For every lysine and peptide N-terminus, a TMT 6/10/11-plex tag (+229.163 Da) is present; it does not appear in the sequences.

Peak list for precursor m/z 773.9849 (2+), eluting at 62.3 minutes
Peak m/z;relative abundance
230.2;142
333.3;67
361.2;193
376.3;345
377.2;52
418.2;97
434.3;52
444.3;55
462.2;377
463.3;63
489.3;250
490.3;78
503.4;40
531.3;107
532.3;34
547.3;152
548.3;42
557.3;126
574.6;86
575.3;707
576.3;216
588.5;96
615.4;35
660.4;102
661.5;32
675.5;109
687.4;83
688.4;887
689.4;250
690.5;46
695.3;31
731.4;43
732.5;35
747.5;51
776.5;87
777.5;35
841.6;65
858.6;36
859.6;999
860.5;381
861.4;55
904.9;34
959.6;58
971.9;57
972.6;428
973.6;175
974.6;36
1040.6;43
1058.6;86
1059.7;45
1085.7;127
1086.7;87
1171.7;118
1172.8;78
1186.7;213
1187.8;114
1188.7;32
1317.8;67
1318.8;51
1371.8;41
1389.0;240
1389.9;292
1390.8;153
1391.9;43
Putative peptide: MTLISPSVLK
Assignment confidence: 0.98
Modifications: only the fixed ones | Chemical formula: C65[13C]8H129N13[15N]2O18S | Error: -1.1 ppm | Intensity explained: 77%
Assignments: [(333.3, "a1"), (361.2, "b1"), (376.3, "y1"), (377.2, "y1 isotope"), (434.3, "a2"), (444.3, "b2-H2O"), (462.2, "b2"), (463.3, "b2 isotope"), (489.3, "y2"), (490.3, "y2 isotope"), (547.3, "a3"), (557.3, "b3-H2O"), (575.3, "b3"), (576.3, "b3 isotope"), (588.5, "y3"), (660.4, "a4"), (675.5, "y4"), (688.4, "b4"), (689.4, "b4 isotope"), (747.5, "a5"), (841.6, "y6-H2O"), (859.6, "y6"), (860.5, "y6 isotope"), (959.6, "b7"), (972.6, "y7"), (973.6, "y7 isotope"), (1040.6, "b8-H2O"), (1058.6, "b8"), (1059.7, "b8 isotope"), (1085.7, "y8"), (1086.7, "y8 isotope"), (1171.7, "b9"), (1172.8, "b9 isotope"), (1186.7, "y9"), (1187.8, "y9 isotope")]

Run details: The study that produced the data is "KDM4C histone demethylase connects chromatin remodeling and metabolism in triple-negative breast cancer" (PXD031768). Sample source (organism): Homo sapiens. Cleavage enzyme: trypsin. Fragmentation by CID; spectra measured on LTQ Orbitrap Velos. Fragment tolerance: 0.5 m/z.